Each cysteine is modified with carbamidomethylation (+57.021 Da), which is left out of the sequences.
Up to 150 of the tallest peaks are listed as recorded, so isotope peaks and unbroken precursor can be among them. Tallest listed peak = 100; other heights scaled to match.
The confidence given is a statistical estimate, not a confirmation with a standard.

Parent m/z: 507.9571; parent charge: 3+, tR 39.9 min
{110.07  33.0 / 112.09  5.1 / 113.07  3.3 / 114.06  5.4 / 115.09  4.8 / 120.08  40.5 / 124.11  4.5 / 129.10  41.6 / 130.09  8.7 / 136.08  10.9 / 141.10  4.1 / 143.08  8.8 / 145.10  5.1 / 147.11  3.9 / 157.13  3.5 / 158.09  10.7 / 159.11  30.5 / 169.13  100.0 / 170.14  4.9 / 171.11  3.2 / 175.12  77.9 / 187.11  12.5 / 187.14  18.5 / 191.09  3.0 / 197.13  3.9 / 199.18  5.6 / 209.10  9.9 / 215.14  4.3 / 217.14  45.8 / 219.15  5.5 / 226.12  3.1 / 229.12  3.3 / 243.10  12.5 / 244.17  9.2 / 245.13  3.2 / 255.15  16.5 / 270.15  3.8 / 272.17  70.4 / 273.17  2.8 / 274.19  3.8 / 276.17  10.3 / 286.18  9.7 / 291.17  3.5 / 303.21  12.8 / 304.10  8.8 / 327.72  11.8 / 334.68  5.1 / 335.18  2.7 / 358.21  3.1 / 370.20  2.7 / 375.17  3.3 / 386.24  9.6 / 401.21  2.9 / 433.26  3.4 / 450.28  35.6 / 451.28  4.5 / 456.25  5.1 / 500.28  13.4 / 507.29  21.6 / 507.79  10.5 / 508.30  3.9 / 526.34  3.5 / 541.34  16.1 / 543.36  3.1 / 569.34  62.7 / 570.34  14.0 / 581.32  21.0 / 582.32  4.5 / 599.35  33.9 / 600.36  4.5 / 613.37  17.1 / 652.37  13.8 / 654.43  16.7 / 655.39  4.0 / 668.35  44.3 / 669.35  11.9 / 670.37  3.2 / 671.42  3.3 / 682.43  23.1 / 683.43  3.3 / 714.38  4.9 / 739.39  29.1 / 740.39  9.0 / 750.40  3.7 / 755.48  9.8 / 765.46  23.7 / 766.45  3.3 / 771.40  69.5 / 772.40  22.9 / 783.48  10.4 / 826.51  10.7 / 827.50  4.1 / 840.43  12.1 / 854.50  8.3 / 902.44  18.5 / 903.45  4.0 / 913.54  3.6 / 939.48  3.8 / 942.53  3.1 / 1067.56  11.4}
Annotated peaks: y1 +R 175.12, y2 +K 303.21, y3 +F 450.28, y4 +M 581.32, y4^2+ 291.17, y5 +S 668.35, y5^2+ 334.68, y6 +A 739.39, y6^2+ 370.20, y7 +T 840.43, b5 569.34, b6 +L 682.43, b7 +T 783.48, b8 +A 854.50, y1-NH3 158.09, y2-NH3 286.18, y3-NH3 433.26, b5-H2O^2+ 276.17, b7-H2O 765.46, a2 199.18, a5 541.34, a6 654.43, a7 755.48, int. IRGE 456.25, imm(R-NH3) 112.09, imm(F) 120.08, y3 iso1 451.28, b5 iso1 570.34, y4 iso1 582.32, y5 iso1 669.35, b6 iso1 683.43, y6 iso1 740.39
Leading candidate: IIRGELTASMFKR (very strong)
Mods: none
Theoretical neutral mass: 1520.8497 Da
Matched intensity: 39%
Bonds covered: 8 of 12
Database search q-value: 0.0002
Stretches of unproven order: I1-E5

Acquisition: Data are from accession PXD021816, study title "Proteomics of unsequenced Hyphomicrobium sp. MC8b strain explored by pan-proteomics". Origin (species): Hyphomicrobium sp. MC8b. Peptides were produced with trypsin as the protease. Spectrometer: Q Exactive HF.